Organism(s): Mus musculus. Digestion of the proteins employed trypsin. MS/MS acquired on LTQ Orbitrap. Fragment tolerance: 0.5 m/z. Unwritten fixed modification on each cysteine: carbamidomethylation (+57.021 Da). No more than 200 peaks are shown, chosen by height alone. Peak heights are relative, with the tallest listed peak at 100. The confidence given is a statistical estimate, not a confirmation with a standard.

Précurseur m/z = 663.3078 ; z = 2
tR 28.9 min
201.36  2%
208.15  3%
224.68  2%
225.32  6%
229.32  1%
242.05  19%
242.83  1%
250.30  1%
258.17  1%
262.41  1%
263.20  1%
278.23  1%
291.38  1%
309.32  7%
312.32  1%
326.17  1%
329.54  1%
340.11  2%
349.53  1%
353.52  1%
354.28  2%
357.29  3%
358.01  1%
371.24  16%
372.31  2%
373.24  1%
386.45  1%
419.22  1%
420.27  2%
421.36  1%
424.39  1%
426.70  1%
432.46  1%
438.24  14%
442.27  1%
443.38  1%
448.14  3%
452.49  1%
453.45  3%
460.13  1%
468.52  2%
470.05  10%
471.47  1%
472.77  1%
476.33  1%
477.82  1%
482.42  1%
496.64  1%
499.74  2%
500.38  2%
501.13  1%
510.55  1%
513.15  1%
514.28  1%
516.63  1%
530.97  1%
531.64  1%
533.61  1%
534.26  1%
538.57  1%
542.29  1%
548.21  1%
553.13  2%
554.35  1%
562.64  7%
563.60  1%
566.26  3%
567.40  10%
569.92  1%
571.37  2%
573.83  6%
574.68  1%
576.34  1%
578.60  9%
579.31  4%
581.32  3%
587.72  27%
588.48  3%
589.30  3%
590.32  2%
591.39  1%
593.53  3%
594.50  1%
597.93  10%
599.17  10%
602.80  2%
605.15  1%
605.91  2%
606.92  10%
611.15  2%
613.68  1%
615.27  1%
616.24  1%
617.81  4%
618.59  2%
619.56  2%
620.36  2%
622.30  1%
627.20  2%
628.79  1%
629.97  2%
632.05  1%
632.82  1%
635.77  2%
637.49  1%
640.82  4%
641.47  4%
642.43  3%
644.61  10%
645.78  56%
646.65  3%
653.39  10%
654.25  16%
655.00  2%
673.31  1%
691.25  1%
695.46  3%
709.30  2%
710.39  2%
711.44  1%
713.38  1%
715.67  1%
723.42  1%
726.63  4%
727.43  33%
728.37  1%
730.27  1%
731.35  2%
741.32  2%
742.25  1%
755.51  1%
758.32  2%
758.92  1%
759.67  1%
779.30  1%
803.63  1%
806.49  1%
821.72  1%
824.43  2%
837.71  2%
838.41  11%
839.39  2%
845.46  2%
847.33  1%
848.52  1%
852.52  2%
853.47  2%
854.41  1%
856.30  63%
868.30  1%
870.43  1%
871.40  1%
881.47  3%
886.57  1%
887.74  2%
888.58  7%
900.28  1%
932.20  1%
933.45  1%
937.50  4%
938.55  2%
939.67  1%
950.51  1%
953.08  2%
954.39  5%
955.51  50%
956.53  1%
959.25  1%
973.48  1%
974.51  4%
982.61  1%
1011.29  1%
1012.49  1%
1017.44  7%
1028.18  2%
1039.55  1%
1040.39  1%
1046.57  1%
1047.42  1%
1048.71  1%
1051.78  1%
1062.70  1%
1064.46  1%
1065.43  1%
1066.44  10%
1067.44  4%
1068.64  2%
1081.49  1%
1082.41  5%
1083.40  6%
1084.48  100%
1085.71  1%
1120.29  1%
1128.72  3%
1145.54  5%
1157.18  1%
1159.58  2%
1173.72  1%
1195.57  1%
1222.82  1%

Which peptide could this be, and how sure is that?
LQEVECEEQR[Label:13C(6)]
Assignment confidence: near certain

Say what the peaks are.
y8+ = 1084.48; y6+ = 856.30; y7+ = 955.51; y5+ = 727.43; b2+ = 242.05; p-H2O++ = 654.25; b3+ = 371.24; y3+ = 438.24; y6-H2O+ = 838.41; y9++ = 606.92; y9-H2O++ = 597.93; y8-H2O+ = 1066.44; y4+ = 567.40; b4+ = 470.05; b7+ = 888.58; y2+ = 309.32; b8+ = 1017.44; b9+ = 1145.54; y7-H2O+ = 937.50; b5-H2O+ = 581.32; a5+ = 571.37; y5-NH3+ = 710.39; y6-H2O+ M+1 = 839.39; y7-H2O+ M+1 = 938.55; b3+ M+1 = 372.31; y5+ M+1 = 728.37; y7+ M+1 = 956.53; y5-NH3+ M+1 = 711.44

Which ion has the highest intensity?
The signal at m/z 1084.48 corresponds to y8+, namely the last 8 residues (EVECEEQR), charge 1+.

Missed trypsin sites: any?
Missed cleavages: none.